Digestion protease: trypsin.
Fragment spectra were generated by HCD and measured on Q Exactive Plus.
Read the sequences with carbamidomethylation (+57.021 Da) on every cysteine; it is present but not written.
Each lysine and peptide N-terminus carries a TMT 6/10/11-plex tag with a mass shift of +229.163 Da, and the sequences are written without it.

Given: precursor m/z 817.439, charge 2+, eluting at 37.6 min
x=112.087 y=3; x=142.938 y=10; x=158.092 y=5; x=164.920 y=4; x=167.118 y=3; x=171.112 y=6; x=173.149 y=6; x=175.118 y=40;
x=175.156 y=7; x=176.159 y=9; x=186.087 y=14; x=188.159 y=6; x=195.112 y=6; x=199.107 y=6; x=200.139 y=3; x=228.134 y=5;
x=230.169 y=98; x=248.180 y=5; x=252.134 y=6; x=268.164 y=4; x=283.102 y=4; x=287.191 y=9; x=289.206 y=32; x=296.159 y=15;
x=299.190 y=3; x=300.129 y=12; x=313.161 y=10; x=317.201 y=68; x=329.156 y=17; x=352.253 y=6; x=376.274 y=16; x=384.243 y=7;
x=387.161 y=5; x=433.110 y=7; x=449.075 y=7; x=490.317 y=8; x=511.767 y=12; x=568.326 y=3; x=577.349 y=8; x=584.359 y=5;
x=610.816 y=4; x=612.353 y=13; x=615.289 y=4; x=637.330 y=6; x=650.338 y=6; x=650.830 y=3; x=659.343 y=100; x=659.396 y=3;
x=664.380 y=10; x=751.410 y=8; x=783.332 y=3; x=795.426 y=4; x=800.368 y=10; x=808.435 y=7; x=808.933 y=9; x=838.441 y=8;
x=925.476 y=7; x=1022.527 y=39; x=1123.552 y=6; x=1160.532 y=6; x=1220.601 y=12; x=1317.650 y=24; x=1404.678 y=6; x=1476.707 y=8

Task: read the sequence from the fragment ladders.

Converting the precursor at m/z 817.439 (2+) to neutral mass gives 1632.863 Da.

y ions: C-terminus first, starting mass water plus a proton (19.018):
y1 376.274: +357.256 = K(+229.16)
y2 490.317: +114.043 = N
y3 577.349: +87.032 = S
y4 664.380: +87.031 = S
y5 751.410: +87.030 = S
y6 838.441: +87.031 = S
y7 925.476: +87.035 = S
y8 1022.527: +97.051 = P
The gap from the last y ion to the whole peptide (MH+) is 611.34, which corresponds to a gap that this step does not resolve

Beginning at a proton (1.007), read the b ions from the N-terminus:
b1 317.201: +316.194 = S with the terminal +229.16
b ion 612.353: +295.152 = a gap that this step does not resolve

What the steps support is S[295.152]PSSSSSNK; they leave the rest open.

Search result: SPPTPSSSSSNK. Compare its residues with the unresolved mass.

PPT accounts for the 295.152 gap (calc. 295.153).
Its calculated mass is 1632.872 Da, and the precursor gives 1632.863.

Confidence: 0.99
What each peak is: 167.118: int PP-CO | 171.112: int PT-CO | 195.112: int PP | 199.107: int PT | 230.169: tag ion | 289.206: a1 | 296.159: int PPT | 317.201: b1 | 376.274: y1 | 490.317: y2 | 511.767: y8++ | 577.349: y3 | 584.359: a4 | 610.816: y10++ | 612.353: b4 | 650.338: y11-H2O++ | 650.830: y11-NH3++ | 659.343: y11++ | 664.380: y4 | 751.410: y5 | 808.435: precursor-H2O++ | 808.933: precursor-NH3++ | 838.441: y6 | 925.476: y7 | 1022.527: y8